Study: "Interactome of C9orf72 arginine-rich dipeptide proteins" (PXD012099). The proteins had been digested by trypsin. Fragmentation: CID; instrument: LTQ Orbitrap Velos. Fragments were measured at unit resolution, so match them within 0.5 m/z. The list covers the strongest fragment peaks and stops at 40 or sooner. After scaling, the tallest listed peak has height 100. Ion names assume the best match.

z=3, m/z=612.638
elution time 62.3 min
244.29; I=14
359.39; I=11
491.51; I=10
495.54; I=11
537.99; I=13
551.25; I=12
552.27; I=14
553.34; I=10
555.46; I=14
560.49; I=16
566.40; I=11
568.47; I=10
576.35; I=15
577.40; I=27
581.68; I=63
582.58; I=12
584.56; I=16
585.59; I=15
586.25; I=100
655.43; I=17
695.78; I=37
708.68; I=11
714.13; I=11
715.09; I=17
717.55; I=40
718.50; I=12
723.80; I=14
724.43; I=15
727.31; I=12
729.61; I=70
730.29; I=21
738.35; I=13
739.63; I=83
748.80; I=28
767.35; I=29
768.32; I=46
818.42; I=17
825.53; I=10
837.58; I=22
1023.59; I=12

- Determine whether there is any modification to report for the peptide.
  Negative.

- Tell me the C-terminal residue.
  The residue is lysine (K).

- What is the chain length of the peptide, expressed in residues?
  19 residues in total.

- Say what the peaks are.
  y2 244.29, y3 359.39, y9^2 491.51, b12^2 560.49, b7-18 566.40, b7 584.56, b8 655.43, b15^2 695.78, y7 717.55, y7 13C 718.50, y14^2 727.31, b16^2 739.63, b9 768.32, y8 818.42, b10-18 837.58

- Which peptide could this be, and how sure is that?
  1. AGGVVEAAISYTGDVSDPK (near certain)